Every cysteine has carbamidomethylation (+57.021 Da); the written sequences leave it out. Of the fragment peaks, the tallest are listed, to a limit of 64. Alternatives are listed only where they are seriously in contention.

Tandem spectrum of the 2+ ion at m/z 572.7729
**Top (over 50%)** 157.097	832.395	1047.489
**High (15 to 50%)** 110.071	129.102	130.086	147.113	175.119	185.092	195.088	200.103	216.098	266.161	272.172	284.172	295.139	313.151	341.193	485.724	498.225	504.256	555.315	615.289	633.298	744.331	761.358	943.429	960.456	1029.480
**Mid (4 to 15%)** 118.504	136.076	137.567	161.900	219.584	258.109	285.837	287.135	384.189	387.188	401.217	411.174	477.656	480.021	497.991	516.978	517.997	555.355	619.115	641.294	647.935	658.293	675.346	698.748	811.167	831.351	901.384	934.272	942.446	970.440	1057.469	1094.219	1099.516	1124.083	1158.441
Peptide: PSQAQEYGHK
Confidence: 0.99
Elemental formula: C49H73N15O17 | Monoisotopic mass: 1143.5309 Da | Precursor mass error: +0.3 ppm | Explained intensity: 71% | From protein: Semenogelin-2 (SEMG2, Q02383) | Position in protein: 393-402 | Neutral mass: 1143.531 Da
Fragment matches:
ion	m/z
imm(H)	110.071
y1-H2O	129.102
y1-NH3	130.086
imm(Y)	136.076
y1	147.113
a2	157.097
b2	185.092
int GH	195.088
int QA	200.103
int SQ	216.098
int QE	258.109
y2-H2O	266.161
y2	284.172
int SQA	287.135
b3-H2O	295.139
b3	313.151
y3	341.193
b4	384.189
y4	504.256
y5-H2O	615.289
y5	633.298
b6	641.294
y6-NH3	744.331
y6	761.358
y7	832.395
y8-H2O	942.446
y8-NH3	943.429
y8	960.456
y9-H2O	1029.480
y9	1047.489

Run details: organism=Homo sapiens. Recorded for this sample: clinical group: histologically normal; time: adult; material: prostate; extract: SDS-PAGE gel protein fractionation; method: gel fractionation, LTQ Orbitrap Elite; fraction: 14. Fragmentation | HCD.